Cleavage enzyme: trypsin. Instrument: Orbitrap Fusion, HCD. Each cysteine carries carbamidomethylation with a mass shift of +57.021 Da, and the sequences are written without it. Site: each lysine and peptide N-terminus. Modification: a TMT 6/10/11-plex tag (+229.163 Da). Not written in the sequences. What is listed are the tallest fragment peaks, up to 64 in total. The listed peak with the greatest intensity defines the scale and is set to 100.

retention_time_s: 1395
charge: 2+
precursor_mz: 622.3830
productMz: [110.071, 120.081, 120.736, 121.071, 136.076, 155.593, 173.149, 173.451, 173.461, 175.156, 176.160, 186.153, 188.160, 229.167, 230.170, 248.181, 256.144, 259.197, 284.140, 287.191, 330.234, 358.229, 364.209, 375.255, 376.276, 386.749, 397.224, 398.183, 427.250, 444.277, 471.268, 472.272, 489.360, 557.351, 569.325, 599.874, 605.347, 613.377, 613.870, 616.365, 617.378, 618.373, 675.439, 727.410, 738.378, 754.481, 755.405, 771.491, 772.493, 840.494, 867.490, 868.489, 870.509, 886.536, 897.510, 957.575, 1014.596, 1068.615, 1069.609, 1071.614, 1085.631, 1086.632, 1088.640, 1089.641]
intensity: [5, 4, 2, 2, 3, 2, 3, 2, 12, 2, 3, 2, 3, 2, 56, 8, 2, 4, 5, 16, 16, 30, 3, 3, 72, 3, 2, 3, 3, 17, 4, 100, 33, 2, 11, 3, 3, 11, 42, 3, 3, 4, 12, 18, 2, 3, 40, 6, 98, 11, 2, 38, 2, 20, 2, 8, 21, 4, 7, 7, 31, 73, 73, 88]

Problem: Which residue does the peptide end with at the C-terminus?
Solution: K, lysine.

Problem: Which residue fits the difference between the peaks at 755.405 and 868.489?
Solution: The spacing of 113.084 matches leucine or isoleucine (L/I), whose residue mass is 113.084.

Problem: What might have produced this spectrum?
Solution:
- GANPWIK (confidence 99%)

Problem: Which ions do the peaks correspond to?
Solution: intact tag 230.17 | int(PW-CO) 256.14 | a1 259.20 | int(PW) 284.14 | b1 287.19 | a2 330.23 | b2 358.23 | y1 376.28 | y4++ 386.75 | int(PWI) 397.22 | int(NPW) 398.18 | a3 444.28 | b3 472.27 | y2 489.36 | b4 569.33 | precursor-H2O++ 613.38 | precursor-NH3++ 613.87 | y3 675.44 | a5 727.41 | b5-NH3 738.38 | y4-H2O 754.48 | b5 755.41 | y4 772.49 | a6 840.49 | b6 868.49 | y5 886.54 | y6 957.58

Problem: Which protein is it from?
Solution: Pyruvate dehydrogenase E1 component subunit alpha, testis-specific form, mitochondrial (PDHA2, P29803), residues 377 to 383.

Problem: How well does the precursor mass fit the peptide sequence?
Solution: That is an error of +1.9 ppm, since the calculated m/z is 622.3818.

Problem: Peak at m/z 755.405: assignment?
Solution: The ion observed at m/z 755.405 is b5. It represents the first 5 residues (GANPW), charge 1+.

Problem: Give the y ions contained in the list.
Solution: y1, y2, y3, y4, y5 and y6.